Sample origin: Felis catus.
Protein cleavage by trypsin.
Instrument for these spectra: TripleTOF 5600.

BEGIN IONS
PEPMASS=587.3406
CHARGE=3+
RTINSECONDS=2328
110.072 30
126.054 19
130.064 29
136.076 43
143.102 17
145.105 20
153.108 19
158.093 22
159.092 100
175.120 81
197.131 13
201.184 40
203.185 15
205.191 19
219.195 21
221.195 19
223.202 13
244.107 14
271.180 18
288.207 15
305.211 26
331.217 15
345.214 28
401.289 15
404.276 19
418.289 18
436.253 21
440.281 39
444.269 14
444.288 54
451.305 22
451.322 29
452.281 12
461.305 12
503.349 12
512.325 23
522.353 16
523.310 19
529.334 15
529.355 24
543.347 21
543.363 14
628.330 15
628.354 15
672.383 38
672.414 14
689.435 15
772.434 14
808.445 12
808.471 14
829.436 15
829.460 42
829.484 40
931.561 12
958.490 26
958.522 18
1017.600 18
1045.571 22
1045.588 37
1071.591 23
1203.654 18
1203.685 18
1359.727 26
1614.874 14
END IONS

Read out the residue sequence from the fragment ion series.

For the precursor at m/z 587.3406 in charge state 3+, the neutral mass is 1759.000 Da.

Series: y; read from: C-terminus; start: water plus a proton (19.018):
y1 175.120: +156.102 = R
y2 288.207: +113.087 = L/I
y3 401.289: +113.082 = L/I
y4 529.355: +128.066 = Q
y 829.460: +300.105 = a gap, perhaps H + Y, or N + W
y 958.522: +129.062 = E
y 1071.591: +113.069 = L/I
Difference between MH+ and the last y ion: 688.42 = unidentified residues

The b-ion series, read from the N-terminus, with a start of 1.007 (one proton):
b1 461.305: +460.298 = R with the terminal +304.21
b3 689.435: +228.130 = a gap, perhaps D + L/I, or E + V
b5 931.561: +242.126 = a gap, perhaps E + L/I
b 1045.588: +114.027 = a mass that would fit N, or G + G
b 1359.727: +314.139 = a gap, perhaps Q + W
Last b ion to MH+ minus water: 382.27 = unidentified residues

b 1045.588 plus y 529.355 differs from the neutral mass plus two protons by 186.07 = W

The steps fix [+304.2054]-R[228.130]LE[114.027]WQLLR, where a mass stands for residues that they leave open. Read L as L or I.

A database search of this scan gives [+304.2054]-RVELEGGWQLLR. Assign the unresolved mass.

The gap of 228.130 is VE, calculated 228.111.
The gap of 114.027 is GG, calculated 114.043.
The whole peptide comes to 1759.005 Da, against 1759.000 measured.

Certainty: very strong, 99%
Matched peaks: 175.120 is y_1; 288.207 is y_2; 401.289 is y_3; 529.355 is y_4; 772.434 is y_6; 829.460 is y_7; 958.522 is y_8; 1071.591 is y_9; 461.305 is b_1; 689.435 is b_3; 345.214 is b_3++; 931.561 is b_5; 1045.588 is b_7; 523.310 is b_7++; 1359.727 is b_9; 158.093 is y_1-NH3; 271.180 is y_2-NH3; 512.325 is y_4-NH3; 543.363 is b_2-NH3; 1017.600 is a_7; 159.092 is W immonium; 305.211 is tag ion